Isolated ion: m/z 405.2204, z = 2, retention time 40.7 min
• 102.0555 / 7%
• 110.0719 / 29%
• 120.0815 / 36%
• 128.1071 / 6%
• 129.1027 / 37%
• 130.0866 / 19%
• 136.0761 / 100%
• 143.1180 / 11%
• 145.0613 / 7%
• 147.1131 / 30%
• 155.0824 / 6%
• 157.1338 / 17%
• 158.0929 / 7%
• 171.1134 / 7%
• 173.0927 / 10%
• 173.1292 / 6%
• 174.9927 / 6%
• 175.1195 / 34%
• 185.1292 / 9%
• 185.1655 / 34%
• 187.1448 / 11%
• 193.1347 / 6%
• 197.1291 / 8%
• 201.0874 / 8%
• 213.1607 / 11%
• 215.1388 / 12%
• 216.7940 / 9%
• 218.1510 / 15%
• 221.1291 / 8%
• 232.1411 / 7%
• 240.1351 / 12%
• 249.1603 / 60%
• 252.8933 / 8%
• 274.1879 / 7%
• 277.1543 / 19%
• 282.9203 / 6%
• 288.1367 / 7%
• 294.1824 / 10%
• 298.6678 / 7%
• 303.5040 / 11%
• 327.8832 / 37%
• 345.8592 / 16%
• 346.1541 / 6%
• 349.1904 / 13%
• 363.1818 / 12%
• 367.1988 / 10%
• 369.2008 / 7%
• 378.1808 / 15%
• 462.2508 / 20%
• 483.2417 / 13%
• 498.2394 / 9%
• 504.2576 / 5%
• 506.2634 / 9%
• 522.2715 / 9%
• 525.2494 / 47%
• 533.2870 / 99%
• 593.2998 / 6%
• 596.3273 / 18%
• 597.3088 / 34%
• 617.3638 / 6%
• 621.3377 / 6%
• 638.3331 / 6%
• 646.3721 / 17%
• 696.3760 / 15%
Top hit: YLAVMGR [near certain]
Modifications: none; Formula: C36H60N10O9S; Precursor mass error: -0.4 ppm; Intensity explained: 36%; Backbone bonds with an ion: 6 of 6; From protein: ABC transporter permease (KB449_16185, A0ABT6TIX8); Location: 700-706; Residues the ladder does not order: none
Fragment assignments:
- y1, 175.1195
- y2, 232.1411
- y3, 363.1818
- y4, 462.2508
- y5, 533.2870
- y6, 646.3721
- b2, 277.1543
- y1-NH3, 158.0929
- y3-NH3, 346.1541
- a2, 249.1603
- internal-VMG, 288.1367
- immonium Y, 136.0761

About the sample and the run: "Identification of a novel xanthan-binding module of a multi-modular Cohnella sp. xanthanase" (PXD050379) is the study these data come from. Sample: Cohnella sp. Sample details: strain: 56 VKM B-36720; genome: JAZDQE000000000; material: culture supernatant (secretome); extract: in-gel tryptic digest. Proteins were subjected to digestion with trypsin. Acquired on Q Exactive HF with HCD.